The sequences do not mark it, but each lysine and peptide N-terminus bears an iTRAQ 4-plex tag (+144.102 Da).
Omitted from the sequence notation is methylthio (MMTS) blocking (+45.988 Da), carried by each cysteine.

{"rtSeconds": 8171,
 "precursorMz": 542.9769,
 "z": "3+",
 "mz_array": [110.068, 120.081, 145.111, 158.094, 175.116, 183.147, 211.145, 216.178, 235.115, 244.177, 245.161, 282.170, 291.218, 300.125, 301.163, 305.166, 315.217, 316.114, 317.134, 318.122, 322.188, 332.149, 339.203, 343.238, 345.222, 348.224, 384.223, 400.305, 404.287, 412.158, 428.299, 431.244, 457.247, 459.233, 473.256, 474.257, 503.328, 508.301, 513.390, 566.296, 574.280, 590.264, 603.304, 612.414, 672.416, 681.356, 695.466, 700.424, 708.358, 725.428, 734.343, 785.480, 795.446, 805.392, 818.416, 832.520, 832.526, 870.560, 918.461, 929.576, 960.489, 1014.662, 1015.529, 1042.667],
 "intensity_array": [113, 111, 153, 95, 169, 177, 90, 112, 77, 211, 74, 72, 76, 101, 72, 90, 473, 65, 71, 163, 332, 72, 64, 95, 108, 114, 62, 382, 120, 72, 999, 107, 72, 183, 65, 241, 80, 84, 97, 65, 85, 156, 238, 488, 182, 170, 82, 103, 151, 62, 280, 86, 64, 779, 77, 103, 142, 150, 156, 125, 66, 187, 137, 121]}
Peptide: VALIAPIAMEEGLR
Estimated confidence: high
Modifications: only the fixed ones; Backbone bonds with an ion: 11 of 13; Order not fixed by the main ion series: I4-A5, G12-L13
What each peak is:
ion	m/z
b3	428.299
y7	805.392
b5	612.414
b2	315.217
a3	400.305
y6	734.343
y4	474.257
y5	603.304
b1	244.177
y1	175.116
y8	918.461
y9	1015.529
a1	216.178
y3	345.222
y1-NH3	158.094
y4-NH3	457.247
EEG internal	316.114

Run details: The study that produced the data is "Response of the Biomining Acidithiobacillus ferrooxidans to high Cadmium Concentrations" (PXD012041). The biological source of the sample is Acidithiobacillus ferrooxidans ATCC 53993. Sample conditions: strain: ATCC 53993; material: cells; itraq mix: control (114), adapted to 100 mM CdSO4 (115), 60 min shock in 75 mM CdSO4 (116). For digestion, trypsin was used. Instrument = TripleTOF 5600.